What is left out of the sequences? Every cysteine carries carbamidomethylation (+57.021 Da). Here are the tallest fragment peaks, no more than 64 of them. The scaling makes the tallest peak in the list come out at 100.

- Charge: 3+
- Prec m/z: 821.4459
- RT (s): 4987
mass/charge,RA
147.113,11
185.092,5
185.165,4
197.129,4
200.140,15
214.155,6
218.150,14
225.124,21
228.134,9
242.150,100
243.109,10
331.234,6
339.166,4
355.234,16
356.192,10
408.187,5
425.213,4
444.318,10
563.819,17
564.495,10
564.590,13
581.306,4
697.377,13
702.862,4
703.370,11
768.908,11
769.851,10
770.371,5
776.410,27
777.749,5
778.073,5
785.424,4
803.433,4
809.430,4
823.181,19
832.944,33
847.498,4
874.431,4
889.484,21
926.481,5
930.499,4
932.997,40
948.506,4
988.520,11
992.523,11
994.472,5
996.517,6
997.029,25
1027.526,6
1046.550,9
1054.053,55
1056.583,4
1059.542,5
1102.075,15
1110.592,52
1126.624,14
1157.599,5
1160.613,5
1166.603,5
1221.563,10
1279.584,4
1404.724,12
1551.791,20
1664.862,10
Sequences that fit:
1. LQINQSIIFCNSSQRVELLAK isolated at M+1	0.90
Chemical formula: C107H181N31O33S; Theoretical neutral mass: 2460.3159 Da; Matched intensity: 65%; Bonds covered: 12 of 20; Protein's organism: Homo sapiens; Observed mass: 2461.316 Da (M+1 peak)
Fragment ions:
ion	m/z
y1	147.113
y2	218.150
y3	331.234
y4	444.318
y12	1404.724
y12(2+)	702.862
y13	1551.791
y14	1664.862
y14(2+)	832.944
y15(2+)	889.484
y16(2+)	932.997
y17(2+)	997.029
y18(2+)	1054.053
y19(2+)	1110.592
b2	242.150
b3	355.234
y2-H2O	200.140
y17-NH3(2+)	988.520
y19-NH3(2+)	1102.075
b2-NH3	225.124
a2	214.155
int(IN)	228.134
int(NQ)	243.109
int(QIN)	356.192
y12(2+) isotope	703.370

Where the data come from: Taxonomy: Homo sapiens. Sample details: strain: NB4; material: cells; medium: RPMI-1640; method: label-free nanoLC-MS/MS, Q Exactive, Top10 HCD. Enzymatic digestion was performed using trypsin. Fragmentation was done with HCD.